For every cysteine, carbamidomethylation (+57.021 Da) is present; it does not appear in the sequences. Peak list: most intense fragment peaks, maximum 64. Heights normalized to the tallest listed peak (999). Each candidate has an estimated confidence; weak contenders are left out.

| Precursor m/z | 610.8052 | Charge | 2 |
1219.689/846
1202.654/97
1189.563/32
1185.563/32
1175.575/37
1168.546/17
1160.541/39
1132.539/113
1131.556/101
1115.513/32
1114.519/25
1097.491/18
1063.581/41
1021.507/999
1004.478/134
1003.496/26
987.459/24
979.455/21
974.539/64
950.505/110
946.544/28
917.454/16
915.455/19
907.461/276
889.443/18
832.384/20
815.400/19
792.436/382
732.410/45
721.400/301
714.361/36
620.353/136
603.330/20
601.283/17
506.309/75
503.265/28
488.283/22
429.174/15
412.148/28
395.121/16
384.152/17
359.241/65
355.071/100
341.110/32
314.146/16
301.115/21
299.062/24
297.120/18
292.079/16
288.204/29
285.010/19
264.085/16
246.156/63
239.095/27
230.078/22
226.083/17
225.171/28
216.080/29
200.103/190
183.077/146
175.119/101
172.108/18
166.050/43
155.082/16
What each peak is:
* 175.119 = y1
* 288.204 = y2
* 359.241 = y3
* 506.309 = y4
* 620.353 = y5
* 721.400 = y6
* 792.436 = y7
* 907.461 = y8
* 1021.507 = y9
* 200.103 = b2
* 314.146 = b3
* 429.174 = b4
* 603.330 = y5-NH3
* 1003.496 = y9-H2O
* 1004.478 = y9-NH3
* 1131.556 = y10-H2O
* 1132.539 = y10-NH3
* 183.077 = b2-NH3
* 297.120 = b3-NH3
* 412.148 = b4-NH3
* 172.108 = a2
* 230.078 = int. ND
* 301.115 = int. NDA
Matches:
1. AQNDATNFALR, 99%
Modified residues: none; Theoretical neutral mass: 1219.5945 Da; Cleavages seen: 9 of 10; Neutral mass: 1219.596 Da

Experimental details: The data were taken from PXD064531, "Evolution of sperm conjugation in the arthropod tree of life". Conditions of this sample: organism: Cuerna striata; material: spermatostyles (pooled from several males); extract: SDS-PAGE gel slice, in-gel tryptic digest; fraction: gel slice 3. The digestion used trypsin. Acquisition was done on Orbitrap Fusion Lumos.